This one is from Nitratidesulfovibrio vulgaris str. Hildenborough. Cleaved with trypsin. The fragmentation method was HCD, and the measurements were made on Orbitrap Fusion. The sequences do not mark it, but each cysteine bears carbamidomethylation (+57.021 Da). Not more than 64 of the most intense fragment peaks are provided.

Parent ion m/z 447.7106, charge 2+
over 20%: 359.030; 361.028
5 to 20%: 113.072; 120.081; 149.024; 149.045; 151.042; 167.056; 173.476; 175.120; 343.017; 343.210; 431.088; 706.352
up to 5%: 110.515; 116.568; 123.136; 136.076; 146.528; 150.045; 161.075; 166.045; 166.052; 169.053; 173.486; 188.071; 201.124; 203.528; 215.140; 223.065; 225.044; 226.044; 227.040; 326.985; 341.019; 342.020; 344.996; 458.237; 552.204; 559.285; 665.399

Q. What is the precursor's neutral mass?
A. 893.407 Da, calculated as (m/z − 1.00728) × 2.

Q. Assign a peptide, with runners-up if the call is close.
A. GMFTDPAR
Est. probability: 99%
Next best: n/a

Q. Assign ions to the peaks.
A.
120.081,immonium F
161.075,a2
175.120,y1
343.210,y3
458.237,y4
559.285,y5
706.352,y6

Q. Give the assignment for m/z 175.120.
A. The signal at m/z 175.120 is annotated y1: the last residue (R), charge 1+.

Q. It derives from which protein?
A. Tryptophan--tRNA ligase (trpS, Q72FS1), residues 221 to 228.

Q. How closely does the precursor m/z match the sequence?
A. A theoretical m/z of 447.7105 puts the error at +0.1 ppm.

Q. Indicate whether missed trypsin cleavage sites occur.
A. None present.